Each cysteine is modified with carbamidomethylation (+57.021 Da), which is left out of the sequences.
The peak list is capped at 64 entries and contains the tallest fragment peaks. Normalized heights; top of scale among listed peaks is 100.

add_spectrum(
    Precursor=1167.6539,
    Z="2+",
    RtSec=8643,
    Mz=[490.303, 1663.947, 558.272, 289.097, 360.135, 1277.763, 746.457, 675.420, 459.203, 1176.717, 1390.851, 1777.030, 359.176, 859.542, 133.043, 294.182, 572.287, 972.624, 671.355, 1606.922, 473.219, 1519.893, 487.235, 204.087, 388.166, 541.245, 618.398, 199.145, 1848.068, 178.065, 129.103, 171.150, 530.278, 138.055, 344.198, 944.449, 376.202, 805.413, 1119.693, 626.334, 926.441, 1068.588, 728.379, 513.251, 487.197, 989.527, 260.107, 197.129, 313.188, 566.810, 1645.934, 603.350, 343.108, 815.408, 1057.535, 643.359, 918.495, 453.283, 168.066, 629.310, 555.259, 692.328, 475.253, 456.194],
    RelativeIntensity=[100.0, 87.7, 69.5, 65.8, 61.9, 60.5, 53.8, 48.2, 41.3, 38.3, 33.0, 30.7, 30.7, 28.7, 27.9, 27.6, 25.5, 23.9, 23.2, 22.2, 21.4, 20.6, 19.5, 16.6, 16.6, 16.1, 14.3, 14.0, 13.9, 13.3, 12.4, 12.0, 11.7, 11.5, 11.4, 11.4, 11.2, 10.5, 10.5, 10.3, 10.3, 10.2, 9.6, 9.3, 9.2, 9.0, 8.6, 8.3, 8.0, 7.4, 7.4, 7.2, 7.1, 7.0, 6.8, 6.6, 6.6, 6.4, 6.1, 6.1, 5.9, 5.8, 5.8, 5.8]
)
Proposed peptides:
#1 VVCQALGSEITGFLLAGKPVFK [very strong, 99%]
PTMs: only the fixed ones
Formula: C108H176N26O29S
Calculated mass: 2333.2817 Da
Error: +4.9 ppm
Share of listed intensity explained: 86%
Bonds covered: 18 of 21
From protein: Secretoglobin family 1D member 1 (SCGB1D1, O95968)
Observed mass: 2333.293 Da
Order not fixed by the main ion series: P19-V20, F21-K22
Annotated peaks: y2 = 294.182, y4 = 490.303, y5 = 618.398, y6 = 675.420, y7 = 746.457, y8 = 859.542, y9 = 972.624, y10 = 1119.693, y11 = 1176.717, y12 = 1277.763, y13 = 1390.851, y14 = 1519.893, y15 = 1606.922, y16 = 1663.947, y17 = 1777.030, y18 = 1848.068, y20^2+ = 1068.588, b2 = 199.145, b3 = 359.176, b4 = 487.235, b5 = 558.272, b6 = 671.355, b7 = 728.379, b8 = 815.408, b9 = 944.449, b10 = 1057.535, y1-H2O = 129.103, y16-H2O = 1645.934, b5-NH3 = 541.245, b9-H2O = 926.441, a2 = 171.150, a5 = 530.278, a6 = 643.359, int(PV) = 197.129, int(VC) = 260.107, int(CQ) = 289.097, int(QAL) = 313.188, int(PVF) = 344.198, int(CQA) = 360.135, int(VCQ) = 388.166, int(VCQA) = 459.203, int(CQAL) = 473.219, imm. C(cam) = 133.043

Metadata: The sample was obtained from Homo sapiens. Experimental condition: material: stimulated saliva; extract: LysC and trypsin digest; method: nano-LC C18 reversed phase, Q Exactive HF, top12 DDA HCD. Acquired with HCD fragmentation.